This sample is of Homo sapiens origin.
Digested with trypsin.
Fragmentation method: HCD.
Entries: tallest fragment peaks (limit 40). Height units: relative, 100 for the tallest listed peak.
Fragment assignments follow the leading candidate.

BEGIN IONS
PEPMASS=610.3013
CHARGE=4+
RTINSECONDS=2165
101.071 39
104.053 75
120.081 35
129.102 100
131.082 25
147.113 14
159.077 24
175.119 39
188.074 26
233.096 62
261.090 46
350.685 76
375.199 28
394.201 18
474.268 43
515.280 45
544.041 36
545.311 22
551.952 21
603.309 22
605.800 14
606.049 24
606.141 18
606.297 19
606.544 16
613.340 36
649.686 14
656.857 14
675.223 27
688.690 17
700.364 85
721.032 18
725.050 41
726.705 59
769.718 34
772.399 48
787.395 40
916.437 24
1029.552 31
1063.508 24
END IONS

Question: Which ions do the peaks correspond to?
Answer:
700.364: y6+
350.685: y6++
104.053: immonium M
233.096: a2+
726.705: y20+++
261.090: b2+
474.268: y4+
787.395: y7+
175.119: y1+
120.081: immonium F
769.718: y21+++
375.199: y3+
606.049: precursor-NH3++++
916.437: y8+
1063.508: y9+
603.309: y5+
606.297: precursor-NH3++++ isotope
394.201: y7++
688.690: y19+++
606.544: precursor-NH3++++ 2nd isotope
605.800: precursor-H2O++++

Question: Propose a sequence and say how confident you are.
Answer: MENGKSKGC(+57.02)GVVKFESPEVAER
Confidence: 99%

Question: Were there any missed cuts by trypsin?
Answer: The number of missed sites is 3: after K5, K7 and K13.

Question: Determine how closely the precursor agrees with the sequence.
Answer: The theoretical value, m/z 610.3005, yields a relative error of +1.3 ppm.

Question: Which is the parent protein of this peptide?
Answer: Heterogeneous nuclear ribonucleoprotein M (HNRNPM, P52272), residues 686 to 707.